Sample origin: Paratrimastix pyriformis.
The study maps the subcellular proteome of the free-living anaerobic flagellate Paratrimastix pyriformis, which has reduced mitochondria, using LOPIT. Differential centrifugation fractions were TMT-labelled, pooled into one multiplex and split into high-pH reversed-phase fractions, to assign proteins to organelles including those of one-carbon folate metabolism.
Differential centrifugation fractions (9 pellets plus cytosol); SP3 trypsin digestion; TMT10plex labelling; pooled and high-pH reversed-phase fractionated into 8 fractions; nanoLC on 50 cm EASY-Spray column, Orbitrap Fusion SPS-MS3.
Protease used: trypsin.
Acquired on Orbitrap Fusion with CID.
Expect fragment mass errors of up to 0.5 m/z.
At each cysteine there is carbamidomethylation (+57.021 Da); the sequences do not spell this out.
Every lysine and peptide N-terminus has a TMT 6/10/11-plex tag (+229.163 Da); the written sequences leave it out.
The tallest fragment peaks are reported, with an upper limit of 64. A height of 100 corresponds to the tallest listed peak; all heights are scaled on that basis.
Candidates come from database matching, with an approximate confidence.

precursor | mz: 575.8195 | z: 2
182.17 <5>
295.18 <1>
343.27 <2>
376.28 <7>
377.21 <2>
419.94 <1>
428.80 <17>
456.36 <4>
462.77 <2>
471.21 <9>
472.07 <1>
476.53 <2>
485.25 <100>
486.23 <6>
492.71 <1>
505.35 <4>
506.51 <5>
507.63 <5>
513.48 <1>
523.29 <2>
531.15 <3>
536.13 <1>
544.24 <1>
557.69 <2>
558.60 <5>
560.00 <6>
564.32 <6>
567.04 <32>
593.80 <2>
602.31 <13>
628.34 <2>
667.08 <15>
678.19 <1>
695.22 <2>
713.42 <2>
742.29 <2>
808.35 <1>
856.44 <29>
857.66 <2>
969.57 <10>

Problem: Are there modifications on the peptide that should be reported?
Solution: Negative.

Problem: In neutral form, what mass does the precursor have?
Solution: It comes to 1149.624 Da, via (m/z − 1.00728) × 2.

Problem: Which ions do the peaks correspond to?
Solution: 182.17 is y1 | 295.18 is y2 | 343.27 is b1 | 456.36 is b2 | 485.25 is a3 | 505.35 is y4-H2O | 567.04 is prec-H2O++ | 695.22 is y6 | 856.44 is b6 | 969.57 is b7

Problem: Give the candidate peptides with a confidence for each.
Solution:
- LIGDNNLY (99%)

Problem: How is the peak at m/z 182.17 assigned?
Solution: Identity of m/z 182.17: y1 - the last residue (Y), charge 1+.

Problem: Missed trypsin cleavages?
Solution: Count: 0.

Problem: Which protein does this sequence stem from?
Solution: GTP-binding nuclear protein (PAPYR_169, A0ABQ8UYU6), residues 192 to 199.

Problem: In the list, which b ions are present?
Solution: b1, b2, b6 and b7.